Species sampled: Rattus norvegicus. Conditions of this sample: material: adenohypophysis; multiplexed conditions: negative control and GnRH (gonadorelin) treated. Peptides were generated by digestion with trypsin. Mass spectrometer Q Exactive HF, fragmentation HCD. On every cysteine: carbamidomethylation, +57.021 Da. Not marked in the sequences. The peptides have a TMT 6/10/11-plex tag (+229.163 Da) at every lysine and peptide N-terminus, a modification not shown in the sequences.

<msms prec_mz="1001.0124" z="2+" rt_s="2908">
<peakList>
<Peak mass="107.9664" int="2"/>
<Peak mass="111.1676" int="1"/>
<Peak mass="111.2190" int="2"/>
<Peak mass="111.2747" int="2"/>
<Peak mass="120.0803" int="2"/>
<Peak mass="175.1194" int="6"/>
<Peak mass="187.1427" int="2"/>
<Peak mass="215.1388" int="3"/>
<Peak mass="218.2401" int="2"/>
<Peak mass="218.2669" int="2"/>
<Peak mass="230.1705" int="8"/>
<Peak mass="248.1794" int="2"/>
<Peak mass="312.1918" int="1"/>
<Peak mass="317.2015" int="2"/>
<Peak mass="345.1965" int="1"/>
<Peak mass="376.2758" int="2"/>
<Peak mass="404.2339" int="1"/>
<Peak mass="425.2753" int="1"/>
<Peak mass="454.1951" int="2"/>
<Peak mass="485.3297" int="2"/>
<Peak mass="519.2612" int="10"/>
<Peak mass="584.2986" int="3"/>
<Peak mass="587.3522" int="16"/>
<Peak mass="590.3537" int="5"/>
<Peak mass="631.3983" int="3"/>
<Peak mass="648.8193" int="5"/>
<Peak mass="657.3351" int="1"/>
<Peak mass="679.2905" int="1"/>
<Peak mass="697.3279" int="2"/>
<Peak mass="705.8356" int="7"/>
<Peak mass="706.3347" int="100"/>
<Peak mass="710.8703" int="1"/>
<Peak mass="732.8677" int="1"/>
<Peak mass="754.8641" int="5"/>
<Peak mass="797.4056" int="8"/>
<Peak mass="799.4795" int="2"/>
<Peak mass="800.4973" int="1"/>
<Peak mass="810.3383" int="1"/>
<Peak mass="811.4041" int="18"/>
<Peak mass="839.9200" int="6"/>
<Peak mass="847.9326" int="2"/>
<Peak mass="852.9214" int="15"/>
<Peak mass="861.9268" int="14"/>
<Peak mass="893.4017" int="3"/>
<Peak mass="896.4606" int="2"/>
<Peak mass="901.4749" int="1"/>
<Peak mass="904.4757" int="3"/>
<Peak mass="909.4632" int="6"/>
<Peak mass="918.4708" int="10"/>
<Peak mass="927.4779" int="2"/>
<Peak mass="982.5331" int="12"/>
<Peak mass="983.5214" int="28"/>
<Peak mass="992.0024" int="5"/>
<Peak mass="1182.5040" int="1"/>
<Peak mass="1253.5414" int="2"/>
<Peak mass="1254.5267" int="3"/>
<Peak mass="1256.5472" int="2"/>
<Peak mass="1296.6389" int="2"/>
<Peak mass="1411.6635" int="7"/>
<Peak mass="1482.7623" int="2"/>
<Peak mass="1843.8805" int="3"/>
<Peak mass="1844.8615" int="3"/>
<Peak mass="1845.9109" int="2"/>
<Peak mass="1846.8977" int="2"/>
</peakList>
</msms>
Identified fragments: b8++ 706.3347 | b10++ 811.4041 | b11-H2O++ 852.9214 | b11++ 861.9268 | b12++ 918.4708 | b3+ 519.2612 | intact tag 230.1705 | b8+ 1411.6635 | b12-H2O++ 909.4632 | b7++ 648.8193 | y5+ 590.3537 | b9++ 754.8641 | precursor-H2O++ 992.0024 | b6++ 584.2986 | internal-IT 215.1388 | b8-H2O++ 697.3279 | b7+ 1296.6389 | internal-IT-CO 187.1427 | immonium F 120.0803 | b1+ 317.2015 | y10+ 1482.7623 | internal-PIT 312.1918 | b4+ 679.2905 | b2+ 404.2339 | internal-PITL 425.2753 | y10-H2O++ 732.8677 | b5+ 810.3383
Proposed sequence: SSDCMKEDPITLF
Probability correct: 99%
Modified residues: only the fixed ones | Chemical formula: C81[13C]8H143N17[15N]2O28S2 | Monoisotopic mass: 2000.0000 Da | Precursor mass error: +5.1 ppm | Matched intensity: 62% | Cleavages seen: 12 of 12 | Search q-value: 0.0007 | Precursor neutral mass: 2000.010 Da | Order not fixed by the main ion series: none